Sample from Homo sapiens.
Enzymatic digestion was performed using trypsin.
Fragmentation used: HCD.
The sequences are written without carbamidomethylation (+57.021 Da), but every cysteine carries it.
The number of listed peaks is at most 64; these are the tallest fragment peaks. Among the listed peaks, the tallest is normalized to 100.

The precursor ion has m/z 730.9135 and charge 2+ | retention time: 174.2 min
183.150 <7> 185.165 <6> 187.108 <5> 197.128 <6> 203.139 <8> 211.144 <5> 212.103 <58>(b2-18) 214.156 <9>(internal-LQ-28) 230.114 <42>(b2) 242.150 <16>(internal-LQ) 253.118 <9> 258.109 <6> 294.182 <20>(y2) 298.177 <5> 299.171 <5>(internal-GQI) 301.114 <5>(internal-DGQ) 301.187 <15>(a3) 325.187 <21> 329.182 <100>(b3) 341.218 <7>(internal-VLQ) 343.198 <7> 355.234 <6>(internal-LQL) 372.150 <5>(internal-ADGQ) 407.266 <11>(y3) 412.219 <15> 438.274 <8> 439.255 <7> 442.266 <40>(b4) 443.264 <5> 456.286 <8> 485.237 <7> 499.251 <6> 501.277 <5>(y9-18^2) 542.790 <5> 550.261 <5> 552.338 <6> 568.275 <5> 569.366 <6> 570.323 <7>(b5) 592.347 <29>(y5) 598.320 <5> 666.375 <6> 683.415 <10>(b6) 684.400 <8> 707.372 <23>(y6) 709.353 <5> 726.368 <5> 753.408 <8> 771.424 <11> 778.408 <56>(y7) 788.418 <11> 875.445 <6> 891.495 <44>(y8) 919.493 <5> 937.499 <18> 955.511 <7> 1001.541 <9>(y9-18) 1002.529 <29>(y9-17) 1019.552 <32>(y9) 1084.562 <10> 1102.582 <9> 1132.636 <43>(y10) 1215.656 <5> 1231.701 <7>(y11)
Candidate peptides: {"[Carbamyl]-SVVLQLADGQIFK": "secure, 99%"}
Monoisotopic mass: 1459.8035 Da
Error: +6.1 ppm
Intensity explained: 69%
Bond coverage: 9 of 12
Observed mass: 1459.812 Da